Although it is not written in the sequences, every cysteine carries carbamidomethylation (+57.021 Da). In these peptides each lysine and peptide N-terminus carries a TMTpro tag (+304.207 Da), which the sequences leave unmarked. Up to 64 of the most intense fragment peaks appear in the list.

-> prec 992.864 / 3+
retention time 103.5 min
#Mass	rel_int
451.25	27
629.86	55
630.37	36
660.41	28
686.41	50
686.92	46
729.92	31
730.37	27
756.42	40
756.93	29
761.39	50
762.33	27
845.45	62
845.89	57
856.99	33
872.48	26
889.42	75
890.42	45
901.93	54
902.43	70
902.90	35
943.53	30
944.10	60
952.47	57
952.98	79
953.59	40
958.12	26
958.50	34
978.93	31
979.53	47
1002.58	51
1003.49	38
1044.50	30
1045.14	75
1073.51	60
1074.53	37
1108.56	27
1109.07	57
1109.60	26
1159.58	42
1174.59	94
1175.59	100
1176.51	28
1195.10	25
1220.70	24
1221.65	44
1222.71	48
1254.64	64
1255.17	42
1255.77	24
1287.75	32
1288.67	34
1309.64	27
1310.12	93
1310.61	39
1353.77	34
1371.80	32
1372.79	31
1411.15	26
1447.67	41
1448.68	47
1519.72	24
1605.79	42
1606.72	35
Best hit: RLEDLQQAISACITALQTATESPR (99%)
Formula: C119[13C]7H215N35[15N]2O43S; Bonds covered: 13 of 23; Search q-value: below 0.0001; Source protein: Uncharacterized protein (KY5_7844c, A0A291QMT0); Location: 338-361; Protein's organism: Streptomyces formicae; Observed mass: 2975.570 Da; Stretches of unproven order: R1-A8, T20-E21, S22-R24
Ion assignments:
* 629.86 = b8(2+)
* 660.41 = y6
* 686.41 = b9(2+) or b3-NH3
* 729.92 = b10(2+)
* 761.39 = y7
* 762.33 = y7+i
* 845.45 = b12(2+)
* 872.48 = y8-NH3
* 889.42 = y8
* 890.42 = y8+i
* 902.43 = b13(2+)
* 952.98 = b14(2+)
* 1002.58 = y9
* 1003.49 = y9+i
* 1044.50 = b16(2+)
* 1073.51 = y10
* 1074.53 = y10+i
* 1109.07 = b17(2+)
* 1159.58 = b18(2+)
* 1174.59 = y11
* 1195.10 = b19(2+)
* 1287.75 = y12
* 1310.12 = b21(2+)
* 1371.80 = b9
* 1372.79 = b9+i
* 1447.67 = y13
* 1605.79 = y15
* 1606.72 = y15+i

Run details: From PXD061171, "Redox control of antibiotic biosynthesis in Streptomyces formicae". Species: Streptomyces formicae. The sample: material: whole-cell biomass; medium: SFM agar; time: 5 days growth. Digestion: trypsin. MS/MS on Orbitrap Eclipse, fragmentation by CID. Fragment m/z values are accurate only to about 0.5.